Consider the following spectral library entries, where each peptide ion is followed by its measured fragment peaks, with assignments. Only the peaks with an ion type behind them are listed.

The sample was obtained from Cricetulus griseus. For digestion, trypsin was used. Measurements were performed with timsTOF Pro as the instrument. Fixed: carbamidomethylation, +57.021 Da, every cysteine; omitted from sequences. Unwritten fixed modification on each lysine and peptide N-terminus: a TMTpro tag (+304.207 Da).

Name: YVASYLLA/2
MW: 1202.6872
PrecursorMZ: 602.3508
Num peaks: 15
136.077 100 imm. Y
305.215 4 tag ion
440.282 8 a1
468.278 26 b1
539.355 5 a2
567.345 29 b2
610.390 4 a3
638.381 46 b3
697.420 11 a4
707.404 51 b4-H2O
725.413 66 b4
860.481 20 a5
870.462 8 b5-H2O
888.480 19 b5
1001.556 3 b6
How sure: 98%